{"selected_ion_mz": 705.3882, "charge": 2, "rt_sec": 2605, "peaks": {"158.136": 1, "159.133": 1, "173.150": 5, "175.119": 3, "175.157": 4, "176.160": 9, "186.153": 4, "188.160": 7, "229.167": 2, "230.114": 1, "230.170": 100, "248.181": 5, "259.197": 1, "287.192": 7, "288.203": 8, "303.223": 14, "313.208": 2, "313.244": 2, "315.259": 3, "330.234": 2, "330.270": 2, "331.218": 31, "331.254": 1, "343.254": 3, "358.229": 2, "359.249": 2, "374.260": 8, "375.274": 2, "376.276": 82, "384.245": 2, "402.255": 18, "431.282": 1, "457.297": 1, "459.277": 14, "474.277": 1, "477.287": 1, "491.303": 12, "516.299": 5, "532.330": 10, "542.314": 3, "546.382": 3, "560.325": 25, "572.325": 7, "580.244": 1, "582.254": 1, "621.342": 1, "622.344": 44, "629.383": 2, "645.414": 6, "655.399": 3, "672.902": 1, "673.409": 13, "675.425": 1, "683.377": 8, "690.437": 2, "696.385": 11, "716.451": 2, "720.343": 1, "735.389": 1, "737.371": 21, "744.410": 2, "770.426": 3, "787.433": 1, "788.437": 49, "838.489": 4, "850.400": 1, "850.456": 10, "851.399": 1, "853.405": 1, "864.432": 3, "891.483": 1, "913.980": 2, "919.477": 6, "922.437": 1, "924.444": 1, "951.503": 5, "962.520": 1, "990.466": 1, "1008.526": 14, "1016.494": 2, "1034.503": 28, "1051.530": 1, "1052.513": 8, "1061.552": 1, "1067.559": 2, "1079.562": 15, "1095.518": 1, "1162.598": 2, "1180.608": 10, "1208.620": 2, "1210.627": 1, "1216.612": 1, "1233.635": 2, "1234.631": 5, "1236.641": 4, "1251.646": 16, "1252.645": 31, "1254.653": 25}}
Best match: [TMT6plex]-TAGTIDMDK[TMT6plex] (0.99)
PTMs: a TMT 6/10/11-plex tag on the N-terminus and a TMT 6/10/11-plex tag on K9
Precursor mass error: -1.4 ppm
Bonds covered: 8 of 8
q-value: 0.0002
Protein match: Cortactin, isoform A (Cortactin, Q9VDF4)
Residues: 51-59
Species: Drosophila melanogaster
Stretches of unproven order: none
Peak annotations: {"y1": 376.276, "y2": 491.303, "y3": 622.344, "y4": 737.371, "y5": 850.456, "y6": 951.503, "y7": 1008.526, "y8": 1079.562, "b1": 331.218, "b2": 402.255, "b3": 459.277, "b4": 560.325, "b5": 673.409, "b6": 788.437, "b7": 919.477, "b8": 1034.503, "y1-NH3": 359.249, "y2-NH3": 474.277, "y4-NH3": 720.343, "y8-H2O": 1061.552, "b2-H2O": 384.245, "b4-H2O": 542.314, "b5-H2O": 655.399, "b6-H2O": 770.426, "b8-H2O": 1016.494, "a1": 303.223, "a2": 374.260, "a3": 431.282, "a4": 532.330, "a5": 645.414, "a7": 891.483, "p-H2O 2+": 696.385, "internal AGT": 230.114, "whole tag": 230.170}

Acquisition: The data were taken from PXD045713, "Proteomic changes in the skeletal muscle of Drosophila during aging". Sample from Drosophila melanogaster. Conditions of this sample: run type: fraction series; strain: w1118; material: thorax (skeletal muscle), male; mixed conditions: age 1 week and 8 weeks; fraction: 12. Protease for the digest: trypsin. Instrument used: Orbitrap Fusion. Fragmentation used: HCD.